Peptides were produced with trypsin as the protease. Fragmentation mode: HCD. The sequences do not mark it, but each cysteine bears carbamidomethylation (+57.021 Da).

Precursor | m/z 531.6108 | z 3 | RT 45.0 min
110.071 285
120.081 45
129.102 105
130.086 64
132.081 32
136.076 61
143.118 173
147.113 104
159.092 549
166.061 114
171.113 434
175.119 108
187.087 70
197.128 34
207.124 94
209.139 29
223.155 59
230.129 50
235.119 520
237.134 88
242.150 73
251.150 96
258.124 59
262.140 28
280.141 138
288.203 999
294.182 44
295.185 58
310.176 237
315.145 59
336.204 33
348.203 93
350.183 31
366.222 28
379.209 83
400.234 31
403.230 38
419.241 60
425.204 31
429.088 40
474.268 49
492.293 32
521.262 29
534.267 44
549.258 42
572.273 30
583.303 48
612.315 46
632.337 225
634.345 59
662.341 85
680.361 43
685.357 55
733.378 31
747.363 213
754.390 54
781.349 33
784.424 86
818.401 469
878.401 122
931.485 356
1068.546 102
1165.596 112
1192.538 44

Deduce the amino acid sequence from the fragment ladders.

The 3+ precursor ion, m/z 531.6108, has neutral mass 1591.811 Da.

Stepping through the y ions from the C-terminus, beginning from water plus a proton (19.018):
y1 175.119: +156.101 = R
y2 288.203: +113.084 = L/I
y3 403.230: +115.027 = D
y4 474.268: +71.038 = A
y6 632.337: +158.069 = a mass that would fit A + S, or G + T
y7 747.363: +115.026 = a mass that would fit D
y8 818.401: +71.038 = A
y9 931.485: +113.084 = L/I
y10 1068.546: +137.061 = H
y11 1165.596: +97.050 = P
Last y ion to MH+: 427.22 = a gap (residues unknown)

The b-ion series, read from the N-terminus, with a start of 1.007 (one proton):
b2 171.113: +170.106 = a mass that would fit A + V, or G + L/I
b3 242.150: +71.037 = A
b(n) 662.341: +420.191 = a gap (residues unknown)

From b 242.150, y 1165.596 and the neutral mass: 186.08 = W

These singly charged ions give only part of the sequence: (170.106 Da)AWPHLA(115.026 Da)(158.069 Da)ADLR. Mass does not tell L from I, so L stands for either.

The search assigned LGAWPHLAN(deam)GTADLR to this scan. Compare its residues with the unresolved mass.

170.106 = LG (calculated 170.106)
115.026 = N(deam) (calculated 115.027)
158.069 = GT (calculated 158.069)
Whole peptide: calculated 1591.811 Da, measured 1591.811.

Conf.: near certain
Fragment matches:
- imm H, 110.071
- a2, 143.118
- imm W, 159.092
- b2, 171.113
- y1, 175.119
- int PH-28, 207.124
- int HL-28, 223.155
- int AW-28, 230.129
- int PH, 235.119
- b3, 242.150
- int HL, 251.150
- int AW, 258.124
- y2, 288.203
- int GAW, 315.145
- int PHL, 348.203
- b7-18^2+, 379.209
- y3, 403.230
- int PHLA, 419.241
- y4, 474.268
- int PHLAN(deam), 534.267
- y11^2+, 583.303
- y6, 632.337
- a6, 634.345
- b6, 662.341
- y7, 747.363
- y8, 818.401
- y9, 931.485
- y10, 1068.546
- y11, 1165.596